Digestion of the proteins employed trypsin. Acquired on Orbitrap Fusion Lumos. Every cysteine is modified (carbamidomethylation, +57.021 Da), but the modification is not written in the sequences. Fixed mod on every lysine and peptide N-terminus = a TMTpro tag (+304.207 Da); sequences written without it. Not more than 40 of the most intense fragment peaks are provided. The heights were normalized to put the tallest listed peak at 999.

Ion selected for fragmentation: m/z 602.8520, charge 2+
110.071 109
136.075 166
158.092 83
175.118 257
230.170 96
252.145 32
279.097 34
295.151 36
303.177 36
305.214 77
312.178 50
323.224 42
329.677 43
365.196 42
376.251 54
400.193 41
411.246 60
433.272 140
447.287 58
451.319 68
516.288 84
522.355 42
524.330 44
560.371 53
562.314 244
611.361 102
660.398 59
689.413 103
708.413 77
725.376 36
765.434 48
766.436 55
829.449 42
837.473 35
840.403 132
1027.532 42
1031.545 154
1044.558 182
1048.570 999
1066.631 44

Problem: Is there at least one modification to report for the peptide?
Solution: The answer is no.

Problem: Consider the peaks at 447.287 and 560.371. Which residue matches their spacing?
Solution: Gap: 113.084 | Match: leucine or isoleucine (L/I) | Residue mass: 113.084

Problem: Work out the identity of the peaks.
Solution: y1+ = 175.118, y3+ = 303.177, y5+ = 516.288, y8+ = 829.449, b1+ = 376.251, b2+ = 447.287, b3+ = 560.371, b4+ = 689.413, y1-NH3+ = 158.092, y4-NH3+ = 400.193, intact tag = 305.214

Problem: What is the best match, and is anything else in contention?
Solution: AAIEVNAGR, 99%
Likely interfering peptide: QEYDEAGPSIVHR, charge 3, m/z 602.31; its peaks: y2+ = 312.178, y3+ = 411.246, y4+ = 524.330, b2+ = 562.314, y5+ = 611.361, y6+ = 708.413, b3+ = 725.376, y7+ = 765.434, b4+ = 840.403